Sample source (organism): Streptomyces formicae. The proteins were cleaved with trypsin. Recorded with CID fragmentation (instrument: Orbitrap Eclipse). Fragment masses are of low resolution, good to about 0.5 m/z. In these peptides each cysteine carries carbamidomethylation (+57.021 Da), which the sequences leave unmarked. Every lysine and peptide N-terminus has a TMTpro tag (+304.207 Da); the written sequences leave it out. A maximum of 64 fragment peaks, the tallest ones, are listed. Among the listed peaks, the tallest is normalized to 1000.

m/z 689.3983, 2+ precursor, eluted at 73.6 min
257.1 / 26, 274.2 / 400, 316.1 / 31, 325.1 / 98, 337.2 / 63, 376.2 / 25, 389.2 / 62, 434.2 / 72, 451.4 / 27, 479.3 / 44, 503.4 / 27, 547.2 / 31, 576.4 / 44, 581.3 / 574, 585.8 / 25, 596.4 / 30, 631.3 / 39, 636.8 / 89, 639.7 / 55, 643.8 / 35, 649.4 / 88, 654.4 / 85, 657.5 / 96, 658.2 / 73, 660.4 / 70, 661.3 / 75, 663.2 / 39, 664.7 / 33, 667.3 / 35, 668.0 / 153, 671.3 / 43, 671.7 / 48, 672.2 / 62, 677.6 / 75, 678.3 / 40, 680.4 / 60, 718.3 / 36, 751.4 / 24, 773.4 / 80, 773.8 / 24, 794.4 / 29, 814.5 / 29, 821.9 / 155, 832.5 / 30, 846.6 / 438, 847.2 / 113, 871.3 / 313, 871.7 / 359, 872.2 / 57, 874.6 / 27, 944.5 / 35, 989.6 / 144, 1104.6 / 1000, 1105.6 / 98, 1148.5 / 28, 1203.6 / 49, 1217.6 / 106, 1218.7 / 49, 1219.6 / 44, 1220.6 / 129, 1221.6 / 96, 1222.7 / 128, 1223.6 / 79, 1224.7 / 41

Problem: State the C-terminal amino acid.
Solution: Arginine, written R.

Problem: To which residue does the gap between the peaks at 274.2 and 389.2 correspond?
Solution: That is a gap of 115.0, so it matches aspartate (D) (residue mass 115.0).

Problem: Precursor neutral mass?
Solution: By the relation M = (m/z − 1.00728) × 2, M is 1376.782 Da.

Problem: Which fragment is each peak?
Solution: 274.2 -> y2 +VR; 389.2 -> y3 +D; 718.3 -> y6 +LTD; 944.5 -> y8 +LL; 434.2 -> b1 +E; 547.2 -> b2 +L; 660.4 -> b3 +L; 773.4 -> b4 +L; 874.6 -> b5 +T; 989.6 -> b6 +D; 1104.6 -> b7 +D; 1203.6 -> b8 +V; 257.1 -> y2-NH3; 814.5 -> y7-NH3; 680.4 -> precursor-H2O^2; 1105.6 -> b7 M+1

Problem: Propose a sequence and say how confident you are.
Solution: ELLLTDDVR [very high, 99%]

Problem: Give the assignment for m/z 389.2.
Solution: The ion at m/z 389.2 is y3, corresponding to the last 3 residues (DVR), charge 1+.

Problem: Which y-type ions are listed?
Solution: y2, y3, y6 and y8.

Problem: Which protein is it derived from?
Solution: Transcription-repair-coupling factor (mfd, A0A291QA05), residues 238 to 246.

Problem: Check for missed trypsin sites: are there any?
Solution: Count: 0.